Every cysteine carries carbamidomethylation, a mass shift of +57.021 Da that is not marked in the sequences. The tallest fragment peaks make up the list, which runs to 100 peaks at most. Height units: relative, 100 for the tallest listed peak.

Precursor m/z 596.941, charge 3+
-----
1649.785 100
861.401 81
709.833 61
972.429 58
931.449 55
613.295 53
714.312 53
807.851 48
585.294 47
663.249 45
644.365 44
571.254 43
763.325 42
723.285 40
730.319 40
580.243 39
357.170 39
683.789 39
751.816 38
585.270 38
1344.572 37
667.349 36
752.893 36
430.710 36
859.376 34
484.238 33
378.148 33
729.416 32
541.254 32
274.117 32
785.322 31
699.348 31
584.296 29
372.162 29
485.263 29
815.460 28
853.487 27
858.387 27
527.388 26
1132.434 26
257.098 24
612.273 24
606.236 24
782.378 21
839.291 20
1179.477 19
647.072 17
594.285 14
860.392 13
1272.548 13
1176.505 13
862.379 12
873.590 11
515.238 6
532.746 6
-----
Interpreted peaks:
| m/z | ion |
|---|---|
| 357.17 | y5^2 |
| 430.71 | y6^2 |
| 580.24 | y9-NH3^2 |
| 584.30 | y4 |
| 613.30 | b5 |
| 709.83 | y11^2 |
| 858.39 | b7 |
| 860.39 | y6 |
| 931.45 | y7 |
| 1176.51 | y9 |
Candidate peptides:
* PSWLENMAFEHHYK (prob. 55%)

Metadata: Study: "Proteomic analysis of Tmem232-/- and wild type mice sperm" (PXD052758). The sample comes from Mus musculus. Sperm lysed in 8 M urea with protease inhibitors, sonicated, BCA-quantified, trypsin-digested, TMT-labelled; UPLC coupled to timsTOF Pro; MaxQuant search against UniProt mouse. The sample: material: sperm from caudal epididymis; time: 8 weeks old; multiplexed genotypes: Tmem232 knockout and wild type. Proteolysis: trypsin. Instrument = timsTOF Pro. The software merged each recognised isotope cluster into one peak at charge 1.